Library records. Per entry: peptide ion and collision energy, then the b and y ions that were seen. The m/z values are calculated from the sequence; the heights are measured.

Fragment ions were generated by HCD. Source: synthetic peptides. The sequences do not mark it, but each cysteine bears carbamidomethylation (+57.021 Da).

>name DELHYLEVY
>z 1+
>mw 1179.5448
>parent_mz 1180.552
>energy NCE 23
m/z       Rel. Int. ion
495.2198  0.166     b4
658.2831  0.283     b5
686.3396  0.015     y5
771.3672  0.314     b6
823.3985  0.079     y6
900.4098  0.539     b7
936.4825  0.059     y7
999.4782  1.000     b8
1065.5251 0.015     y8
END

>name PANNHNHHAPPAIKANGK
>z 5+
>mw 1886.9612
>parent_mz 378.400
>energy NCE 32
m/z       Rel. Int. ion
147.1128  0.162     y1
169.0972  0.649     b2
195.1108  0.162     y4 2+
204.1343  0.383     y2
283.1401  0.409     b3
299.1835  0.146     y9 3+
318.1772  0.302     y3
331.8181  0.172     b9 3+
364.1690  0.192     b10 3+
389.2143  0.675     y4
393.1755  0.393     b7 2+
399.7452  0.854     y8 2+
448.2716  0.439     y9 2+
461.7050  0.554     b8 2+
497.2235  1.000     b9 2+
517.3093  0.718     y5
534.2419  0.131     b5
630.3933  0.157     y6
648.2849  0.226     b6
701.4304  0.357     y7
785.3438  0.496     b7
798.4832  0.355     y8
END

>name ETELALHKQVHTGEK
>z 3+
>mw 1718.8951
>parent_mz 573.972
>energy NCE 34
m/z       Rel. Int. ion
147.1128  0.333     y1
231.0975  0.193     b2
276.1554  0.071     y2
286.1454  0.069     y5 2+
333.1768  0.216     y3
360.1401  0.064     b3
434.2245  0.424     y4
461.7533  0.013     b8 2+
463.7563  0.145     y8 2+
532.2858  0.957     y9 2+
571.2834  0.376     y5
588.8278  0.446     y10 2+
624.3464  1.000     y11 2+
670.3519  0.240     y6
680.8884  0.642     y12 2+
722.8808  0.022     b13 2+
745.4097  0.392     y13 2+
787.4021  0.094     b14 2+
795.9335  0.158     y14 2+
798.4105  0.348     y7
922.4993  0.013     b8
926.5054  0.466     y8
1063.5643 0.165     y9
1176.6484 0.025     y10
END

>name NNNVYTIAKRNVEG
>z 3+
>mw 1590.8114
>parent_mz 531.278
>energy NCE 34
m/z       Rel. Int. ion
229.0931  0.356     b2
343.1360  0.106     b3
387.2169  0.181     y7 2+
443.7589  0.219     y8 2+
494.2827  0.769     y9 2+
574.2944  0.196     y5
575.8144  1.000     y10 2+
625.3486  0.383     y11 2+
682.3701  0.251     y12 2+
702.3893  0.186     y6
739.3915  0.138     y13 2+
773.4265  0.567     y7
886.5105  0.229     y8
987.5582  0.355     y9
1150.6215 0.266     y10
END

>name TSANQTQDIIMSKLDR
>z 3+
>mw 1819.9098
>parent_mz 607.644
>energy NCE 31
m/z       Rel. Int. ion
175.1190  0.302     y1
189.0870  0.432     b2
202.1186  0.016     y3 2+
260.1241  0.052     b3
290.1459  0.119     y2
309.6821  0.068     y5 2+
374.1670  0.095     b4
375.2024  0.155     y6 2+
403.2299  0.240     y3
431.7444  0.175     y7 2+
488.2864  0.113     y8 2+
502.2256  0.072     b5
531.3250  0.176     y4
545.7999  0.097     y9 2+
609.8292  0.196     y10 2+
618.3569  0.614     y5
660.3530  0.585     y11 2+
724.3823  0.197     y12 2+
749.3975  1.000     y6
781.4037  0.327     y13 2+
816.9223  0.292     y14 2+
846.3588  0.110     b8
860.4384  0.099     y15 2+
862.4815  0.716     y7
959.4429  0.025     b9
975.5656  0.248     y8
1090.5925 0.405     y9
1218.6511 0.165     y10
1319.6987 0.172     y11
END

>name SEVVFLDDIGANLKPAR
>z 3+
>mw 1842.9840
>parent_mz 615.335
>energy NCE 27
m/z       Rel. Int. ion
175.1190  0.035     y1
217.0819  0.509     b2
246.1561  0.035     y2
316.1503  0.490     b3
343.2088  0.140     y3
415.2187  0.140     b4
470.2903  0.058     y9 2+
471.3038  0.042     y4
527.8038  0.064     y10 2+
562.2871  0.071     b5
585.3173  0.279     y11 2+
641.8593  0.502     y12 2+
715.3936  1.000     y13 2+
764.9277  0.660     y14 2+
814.4620  0.252     y15 2+
826.4894  0.111     y8
END

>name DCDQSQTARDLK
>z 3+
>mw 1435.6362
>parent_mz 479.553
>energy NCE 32
m/z       Rel. Int. ion
147.1128  0.379     y1
260.1969  1.000     y2
266.1661  0.006     y4 2+
276.0649  0.375     b2
301.6847  0.013     y5 2+
352.2085  0.067     y6 2+
375.2238  0.031     y3
391.0918  0.090     b3
416.2378  0.061     y7 2+
459.7538  0.363     y8 2+
519.1504  0.022     b4
523.7831  0.279     y9 2+
531.3250  0.056     y4
531.7171  0.044     b9 2+
581.2966  0.830     y10 2+
602.3621  0.136     y5
606.1824  0.020     b5
661.3119  0.075     y11 2+
703.4097  0.282     y6
831.4683  0.123     y7
918.5003  0.279     y8
1062.4269 0.018     b9
END

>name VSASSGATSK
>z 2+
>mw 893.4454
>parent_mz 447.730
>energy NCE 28
m/z       Rel. Int. ion
147.1128  0.329     y1
187.1077  0.268     b2
234.1448  0.060     y2
258.1448  0.050     b3
335.1925  0.064     y3
463.2511  0.057     y5
550.2831  0.169     y6
637.3151  0.406     y7
708.3522  0.760     y8
795.3843  1.000     y9
END

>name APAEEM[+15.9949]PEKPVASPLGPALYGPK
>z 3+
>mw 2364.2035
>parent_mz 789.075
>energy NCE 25
m/z       Rel. Int. ion
147.1128  0.041     y1
169.0972  0.276     b2
240.1343  0.188     b3
244.1656  0.078     y2
301.1870  0.108     y3
369.1768  0.231     b4
373.2158  0.077     y7 2+
458.2686  0.022     y9 2+
464.2504  0.082     y4
498.2195  0.168     b5
500.2262  0.027     b9 2+
506.7949  1.000     y10 2+
548.7526  0.082     b10 2+
550.3110  0.292     y11 2+
577.3344  0.025     y5
598.2868  0.241     b11 2+
633.8054  0.180     b12 2+
645.2549  0.580     b6
677.3214  0.392     b13 2+
683.8901  0.307     y14 2+
725.8478  0.086     b14 2+
745.4243  0.440     y7
747.9376  0.096     y15 2+
782.3898  0.151     b15 2+
802.4457  0.685     y8
810.9005  0.120     b16 2+
860.9852  0.426     y17 2+
871.3502  0.182     b8
915.5298  0.194     y9
934.5029  0.151     y18 2+
999.0242  0.144     y19 2+
1012.5826 0.851     y10
1063.5455 0.117     y20 2+
1099.0641 0.214     y21 2+
1099.6146 0.500     y11
1170.6517 0.242     y12
1195.5664 0.061     b11
1266.6035 0.058     b12
1269.7201 0.040     y13
1353.6355 0.146     b13
1366.7729 0.100     y14
END

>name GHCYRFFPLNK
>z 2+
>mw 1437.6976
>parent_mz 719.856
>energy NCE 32
m/z       Rel. Int. ion
147.1128  0.269     y1
195.0876  1.000     b2
261.1557  0.805     y2
337.6450  0.033     b5 2+
355.1183  0.189     b3
374.2398  0.056     y3
411.1792  0.078     b6 2+
471.2926  0.555     y4
484.7134  0.555     b7 2+
518.1816  0.036     b4
533.2398  0.595     b8 2+
589.7819  0.176     b9 2+
618.3610  0.027     y5
622.8159  0.061     y9 2+
646.8033  0.160     b10 2+
674.2827  0.135     b5
691.3453  0.072     y10 2+
765.4294  0.030     y6
821.3511  0.155     b6
921.5305  0.051     y7
968.4196  0.844     b7
1065.4723 0.054     b8
1084.5939 0.176     y8
1178.5564 0.465     b9
1244.6245 0.487     y9
1292.5994 0.219     b10
END

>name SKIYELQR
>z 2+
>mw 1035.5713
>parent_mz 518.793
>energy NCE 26
m/z       Rel. Int. ion
175.1190  0.087     y1
216.1343  0.844     b2
303.1775  0.045     y2
311.1658  0.020     b5 2+
329.2183  0.398     b3
411.2294  0.036     y6 2+
416.2616  0.113     y3
475.2769  0.172     y7 2+
492.2816  0.072     b4
545.3042  0.226     y4
621.3243  0.039     b5
708.3675  0.980     y5
821.4516  1.000     y6
862.4669  0.021     b7
END

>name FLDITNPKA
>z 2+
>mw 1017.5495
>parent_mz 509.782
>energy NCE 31
m/z       Rel. Int. ion
218.1499  0.042     y2
261.1598  0.158     b2
315.2027  0.416     y3
322.1923  0.009     y6 2+
376.1867  0.165     b3
429.2456  0.086     y4
530.2933  0.177     y5
643.3774  0.170     y6
704.3614  0.007     b6
758.4043  1.000     y7
871.4883  0.193     y8
END

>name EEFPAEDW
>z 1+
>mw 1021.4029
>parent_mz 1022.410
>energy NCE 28
m/z       Rel. Int. ion
205.0972  0.058     y1
259.0925  0.093     b2
320.1241  0.040     y2
406.1609  0.052     b3
449.1667  0.045     y3
503.2137  0.022     b4
520.2038  0.027     y4
574.2507  0.042     b5
617.2566  1.000     y5
703.2933  0.065     b6
764.3250  0.237     y6
818.3203  0.025     b7
END